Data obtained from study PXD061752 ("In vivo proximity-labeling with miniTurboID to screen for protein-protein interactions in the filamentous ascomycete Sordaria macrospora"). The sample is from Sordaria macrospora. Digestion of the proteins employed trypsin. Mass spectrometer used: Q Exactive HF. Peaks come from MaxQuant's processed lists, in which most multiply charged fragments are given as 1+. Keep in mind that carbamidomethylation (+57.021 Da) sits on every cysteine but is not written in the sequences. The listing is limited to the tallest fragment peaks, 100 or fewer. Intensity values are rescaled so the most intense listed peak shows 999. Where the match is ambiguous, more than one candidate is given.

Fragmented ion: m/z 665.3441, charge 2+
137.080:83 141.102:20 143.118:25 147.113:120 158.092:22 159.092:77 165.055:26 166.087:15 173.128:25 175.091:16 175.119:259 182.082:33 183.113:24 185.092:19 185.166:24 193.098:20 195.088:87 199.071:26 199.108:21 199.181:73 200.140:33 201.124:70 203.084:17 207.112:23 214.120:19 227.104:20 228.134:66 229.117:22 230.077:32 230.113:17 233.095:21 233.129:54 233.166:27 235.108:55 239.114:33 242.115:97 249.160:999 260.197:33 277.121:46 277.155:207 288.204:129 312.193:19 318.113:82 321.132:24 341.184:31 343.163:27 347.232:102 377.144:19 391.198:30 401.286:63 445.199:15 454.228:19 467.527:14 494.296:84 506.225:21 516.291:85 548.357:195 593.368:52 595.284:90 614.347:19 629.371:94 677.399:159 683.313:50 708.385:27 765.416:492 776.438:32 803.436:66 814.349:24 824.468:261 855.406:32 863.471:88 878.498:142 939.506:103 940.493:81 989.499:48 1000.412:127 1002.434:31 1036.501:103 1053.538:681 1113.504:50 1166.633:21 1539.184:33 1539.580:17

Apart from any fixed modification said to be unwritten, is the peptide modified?
Modifications to report: none.

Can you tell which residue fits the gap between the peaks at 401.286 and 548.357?
For a gap of 147.071, the match is phenylalanine (F), with residue mass 147.068.

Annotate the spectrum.
y1-NH3 (158.092), y1 (175.119), internal LN-CO (200.140), internal LN (228.134), internal ND (230.077), a2 (249.160), internal FE (277.121), b2 (277.155), y2 (288.204), internal LND (343.163), internal NDF (377.144), b3 (391.198), y3 (401.286), b4 (506.225), y4 (548.357), y5 (677.399), y6 (824.468), y8 (1053.538), y9 (1166.633)

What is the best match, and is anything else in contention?
1) YLNDFEFILR	99%

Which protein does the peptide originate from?
DNA-directed RNA polymerase subunit (SMACR_02360, A0A8S8ZYT4), residues 1089 to 1098.